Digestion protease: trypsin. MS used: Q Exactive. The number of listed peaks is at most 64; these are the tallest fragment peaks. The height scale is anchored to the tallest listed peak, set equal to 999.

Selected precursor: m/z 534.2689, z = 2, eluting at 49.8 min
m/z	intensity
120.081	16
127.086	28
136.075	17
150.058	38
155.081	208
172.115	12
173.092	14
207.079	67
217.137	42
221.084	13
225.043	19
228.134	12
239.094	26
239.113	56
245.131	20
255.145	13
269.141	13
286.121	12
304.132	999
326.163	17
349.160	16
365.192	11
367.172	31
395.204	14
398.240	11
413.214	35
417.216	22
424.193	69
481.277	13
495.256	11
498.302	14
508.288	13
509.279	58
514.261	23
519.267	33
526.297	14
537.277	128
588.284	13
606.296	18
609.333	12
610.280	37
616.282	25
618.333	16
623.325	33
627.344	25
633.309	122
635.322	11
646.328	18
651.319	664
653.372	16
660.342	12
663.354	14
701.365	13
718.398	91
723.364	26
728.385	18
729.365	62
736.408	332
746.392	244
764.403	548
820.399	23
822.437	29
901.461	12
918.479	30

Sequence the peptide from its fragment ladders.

The precursor is at m/z 534.2689, its charge is 2+, and its neutral mass is 1066.523 Da.

We read the y series from the C-terminus, starting from water plus a proton (19.018):
y1 150.058: +131.040 = M
y2 207.079: +57.021 = G
y3 304.132: +97.053 = P
y4 417.216: +113.084 = L/I
y(n) 701.365: +284.149 = a mass that would fit Q + R
Step from the last y ion to MH+: 366.17 = residues not identified by this step

b-ion ladder, read starting at the N-terminus, from a single proton (1.007):
b2 239.113: +238.106 = a mass that would fit H + T
b3 367.172: +128.059 = Q
b4 424.193: +57.021 = G
b5 537.277: +113.084 = L/I
b6 651.319: +114.042 = N
b7 764.403: +113.084 = L/I
b9 918.479: +154.076 = a mass that would fit G + P
From the final b ion to the full peptide (MH+, water subtracted): 131.04 = M

The steps fix (238.106 Da)QGLNLPGM, where a mass stands for residues that they leave open. Read L as L or I.

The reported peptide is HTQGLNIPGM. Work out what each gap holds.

- HT: calculated 238.107, observed 238.106
Whole peptide: calculated 1066.523 Da, measured 1066.523.

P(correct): 0.99
Assigned peaks:
* 127.086 = internal-PG-CO
* 150.058 = y1+
* 155.081 = internal-PG
* 207.079 = y2+
* 228.134 = internal-LN
* 239.113 = b2+
* 269.141 = b5++
* 286.121 = y3-H2O+
* 304.132 = y3+
* 326.163 = b6++
* 349.160 = b3-H2O+
* 367.172 = b3+
* 398.240 = internal-GLNI
* 413.214 = internal-QGLN
* 417.216 = y4+
* 424.193 = b4+
* 509.279 = a5+
* 519.267 = b5-H2O+
* 537.277 = b5+
* 623.325 = a6+
* 633.309 = b6-H2O+
* 651.319 = b6+
* 701.365 = y7+
* 736.408 = a7+
* 746.392 = b7-H2O+
* 764.403 = b7+
* 918.479 = b9+